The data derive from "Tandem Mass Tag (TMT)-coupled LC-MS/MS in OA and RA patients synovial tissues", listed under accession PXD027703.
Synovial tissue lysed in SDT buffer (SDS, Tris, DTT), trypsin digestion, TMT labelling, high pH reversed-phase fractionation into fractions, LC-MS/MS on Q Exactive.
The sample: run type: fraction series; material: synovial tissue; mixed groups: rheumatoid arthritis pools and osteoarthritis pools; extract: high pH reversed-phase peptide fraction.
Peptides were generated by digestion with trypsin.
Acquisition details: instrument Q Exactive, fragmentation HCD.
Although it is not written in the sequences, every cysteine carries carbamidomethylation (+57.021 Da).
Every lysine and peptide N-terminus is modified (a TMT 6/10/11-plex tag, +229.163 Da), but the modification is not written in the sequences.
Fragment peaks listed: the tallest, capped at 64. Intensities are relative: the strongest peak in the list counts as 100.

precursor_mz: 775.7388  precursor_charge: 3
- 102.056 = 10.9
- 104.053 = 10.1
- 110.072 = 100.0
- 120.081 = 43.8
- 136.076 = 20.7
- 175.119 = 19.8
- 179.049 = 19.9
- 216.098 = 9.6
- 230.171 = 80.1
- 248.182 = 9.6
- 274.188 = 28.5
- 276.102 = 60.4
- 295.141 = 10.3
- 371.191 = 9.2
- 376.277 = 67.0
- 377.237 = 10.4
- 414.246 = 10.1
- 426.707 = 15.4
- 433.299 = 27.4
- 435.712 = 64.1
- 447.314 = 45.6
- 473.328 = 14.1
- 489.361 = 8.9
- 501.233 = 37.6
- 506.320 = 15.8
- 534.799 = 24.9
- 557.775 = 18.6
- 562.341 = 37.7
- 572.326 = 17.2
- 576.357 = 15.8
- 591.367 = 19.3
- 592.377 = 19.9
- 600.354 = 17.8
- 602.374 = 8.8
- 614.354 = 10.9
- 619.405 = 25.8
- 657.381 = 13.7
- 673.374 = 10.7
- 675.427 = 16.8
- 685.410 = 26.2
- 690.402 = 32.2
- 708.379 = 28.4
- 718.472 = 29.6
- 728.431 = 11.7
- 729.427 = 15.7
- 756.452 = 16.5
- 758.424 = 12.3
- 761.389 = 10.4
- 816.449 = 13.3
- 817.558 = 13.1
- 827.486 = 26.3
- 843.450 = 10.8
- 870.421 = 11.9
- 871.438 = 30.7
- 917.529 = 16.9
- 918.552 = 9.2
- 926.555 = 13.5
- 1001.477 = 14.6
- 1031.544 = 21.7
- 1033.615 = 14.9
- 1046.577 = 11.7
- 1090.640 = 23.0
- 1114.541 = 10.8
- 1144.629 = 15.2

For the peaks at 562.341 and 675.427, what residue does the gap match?
The residue matching the gap of 113.086 is leucine or isoleucine (L/I), residue mass 113.084.

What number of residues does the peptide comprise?
Number of residues: 17.

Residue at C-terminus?
Lysine [K].

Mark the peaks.
102.056: imm(E)
104.053: imm(M)
110.072: imm(H)
120.081: imm(F)
230.171: whole tag
371.191: b5^2
376.277: y1
426.707: b6-H2O^2
433.299: y2
435.712: b6^2
501.233: b7^2
557.775: b8^2
562.341: y3
675.427: y4
870.421: b6
917.529: y7
1046.577: y8-H2O
1114.541: b8

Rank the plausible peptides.
TEHGSEMLFFGNAIEGK
Estimated confidence: secure, 99%